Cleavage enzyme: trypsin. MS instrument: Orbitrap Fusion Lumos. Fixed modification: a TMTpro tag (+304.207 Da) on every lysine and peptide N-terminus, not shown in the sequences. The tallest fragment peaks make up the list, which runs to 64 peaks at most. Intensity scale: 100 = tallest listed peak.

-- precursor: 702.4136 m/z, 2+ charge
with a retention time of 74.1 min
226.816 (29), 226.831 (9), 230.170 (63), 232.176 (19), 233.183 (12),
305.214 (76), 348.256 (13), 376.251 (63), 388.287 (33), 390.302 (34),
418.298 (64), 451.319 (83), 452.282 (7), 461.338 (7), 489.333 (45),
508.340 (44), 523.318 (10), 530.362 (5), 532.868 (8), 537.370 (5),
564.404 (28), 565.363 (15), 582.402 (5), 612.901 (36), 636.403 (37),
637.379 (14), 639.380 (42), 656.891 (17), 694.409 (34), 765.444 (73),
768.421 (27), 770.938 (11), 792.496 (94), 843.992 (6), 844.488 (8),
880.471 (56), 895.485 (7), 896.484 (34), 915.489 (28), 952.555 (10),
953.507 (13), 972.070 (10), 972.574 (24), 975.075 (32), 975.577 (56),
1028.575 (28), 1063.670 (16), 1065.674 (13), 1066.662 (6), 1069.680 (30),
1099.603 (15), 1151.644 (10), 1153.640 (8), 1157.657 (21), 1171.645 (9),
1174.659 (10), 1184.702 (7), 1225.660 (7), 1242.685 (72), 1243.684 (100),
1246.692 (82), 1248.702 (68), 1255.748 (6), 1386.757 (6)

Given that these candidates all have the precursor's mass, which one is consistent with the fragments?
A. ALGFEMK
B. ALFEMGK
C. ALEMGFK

B: ALFEMGK.

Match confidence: high, 99%
Peaks accounted for:
305.21 intact tag
348.26 a(1)
376.25 b(1)
451.32 y(1)
461.34 a(2)
489.33 b(2)
508.34 y(2)
636.40 b(3)
639.38 y(3)
765.44 b(4)
768.42 y(4)
896.48 b(5)
915.49 y(5)
953.51 b(6)
1028.58 y(6)